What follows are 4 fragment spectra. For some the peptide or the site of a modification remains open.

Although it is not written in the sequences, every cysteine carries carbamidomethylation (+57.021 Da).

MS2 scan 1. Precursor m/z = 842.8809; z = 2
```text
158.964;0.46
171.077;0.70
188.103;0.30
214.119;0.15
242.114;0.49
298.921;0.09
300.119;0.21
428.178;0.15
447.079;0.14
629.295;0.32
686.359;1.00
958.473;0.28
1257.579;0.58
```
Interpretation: GEP[Oxidation]GAP[Oxidation]GENGTPGQTGAR
Match probability: 0.35
Measured neutral mass: 1683.747 Da
Identified fragments:
171.077  internal P[Oxidation]G
242.114  internal P[Oxidation]GA
300.119  b3
428.178  b5
629.295  y13++
686.359  y7
958.473  y10
1257.579  y13

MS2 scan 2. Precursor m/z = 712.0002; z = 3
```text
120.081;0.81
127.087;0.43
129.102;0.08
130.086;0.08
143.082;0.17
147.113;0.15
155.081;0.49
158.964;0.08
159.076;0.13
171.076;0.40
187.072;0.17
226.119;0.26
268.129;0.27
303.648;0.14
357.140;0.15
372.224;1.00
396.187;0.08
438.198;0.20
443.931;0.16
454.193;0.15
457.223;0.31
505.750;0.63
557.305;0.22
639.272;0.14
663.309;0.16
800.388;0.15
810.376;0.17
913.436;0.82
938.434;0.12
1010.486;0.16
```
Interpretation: GEP[Oxidation]GPP[Oxidation]GPAGFAGPP[Oxidation]GADGQPGAK
Match probability: 0.35
Measured neutral mass: 2132.979 Da
Identified fragments:
120.081  imm F
127.087  internal GP-CO
129.102  y1-H2O
130.086  y1-NH3
143.082  internal P[Oxidation]G-CO
147.113  y1
155.081  internal GP
159.076  a2
171.076  internal P[Oxidation]G
187.072  b2
226.119  internal QP
268.129  internal P[Oxidation]GP
357.140  b4
372.224  y4
396.187  internal P[Oxidation]GPAG
438.198  internal P[Oxidation]GPP[Oxidation]G
454.193  b5
457.223  y10++
505.750  y11++
557.305  y6
663.309  y15-NH3++
800.388  y9
913.436  y10
1010.486  y11

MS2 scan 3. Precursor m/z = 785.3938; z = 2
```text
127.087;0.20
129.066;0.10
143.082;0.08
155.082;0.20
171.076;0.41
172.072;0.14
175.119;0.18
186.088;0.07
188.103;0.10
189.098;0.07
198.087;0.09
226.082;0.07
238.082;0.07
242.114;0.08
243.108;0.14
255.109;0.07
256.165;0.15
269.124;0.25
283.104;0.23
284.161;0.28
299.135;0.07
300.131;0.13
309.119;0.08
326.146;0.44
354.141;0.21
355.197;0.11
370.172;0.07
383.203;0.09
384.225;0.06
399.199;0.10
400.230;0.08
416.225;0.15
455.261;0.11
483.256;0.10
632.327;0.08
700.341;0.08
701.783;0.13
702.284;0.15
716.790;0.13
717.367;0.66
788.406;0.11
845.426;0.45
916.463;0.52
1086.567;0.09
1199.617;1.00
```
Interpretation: GANGAP[Oxidation]GIAGAPGFP[Oxidation]GAR
Match probability: 0.55
Competing matches: GANGAP[Oxidation]GIAGAP[Oxidation]GFPGAR (0.15)
These differ only in where the modification sits.
Measured neutral mass: 1568.773 Da
Identified fragments (top candidate):
127.087  internal PG-CO
129.066  b2
143.082  internal P[Oxidation]G-CO
155.082  internal PG
171.076  internal P[Oxidation]G
172.072  internal NG
175.119  y1
186.088  internal AN
226.082  b3-NH3
242.114  internal GAP[Oxidation]
243.108  b3
283.104  b4-NH3
284.161  internal P[Oxidation]GI
299.135  internal GAP[Oxidation]G
300.131  b4
354.141  b5-NH3
355.197  internal AP[Oxidation]GI
399.199  y4-NH3
416.225  y4
483.256  internal P[Oxidation]GIAGA
700.341  y7-NH3
717.367  y7
788.406  y8
845.426  y9
916.463  y10
1086.567  y12
1199.617  y13

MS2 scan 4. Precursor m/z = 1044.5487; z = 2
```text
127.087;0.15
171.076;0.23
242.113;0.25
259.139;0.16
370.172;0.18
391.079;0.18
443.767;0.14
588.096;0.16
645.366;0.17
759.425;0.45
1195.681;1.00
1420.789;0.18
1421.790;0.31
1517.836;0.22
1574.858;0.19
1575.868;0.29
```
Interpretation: GSP[Oxidation]GAQGPPGAP[Oxidation]GPLGIAGITGAR
Match probability: 0.35
Measured neutral mass: 2087.083 Da
Identified fragments:
171.076  internal P[Oxidation]G
242.113  internal P[Oxidation]GA
370.172  internal P[Oxidation]GAQ
645.366  y7
759.425  y17++
1195.681  y13
1420.789  y16
1421.790  y16 isotope
1517.836  y17
1574.858  y18
1575.868  y18 isotope

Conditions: The sample material stems from Homo sapiens. Digestion protease: trypsin. Run on Q Exactive.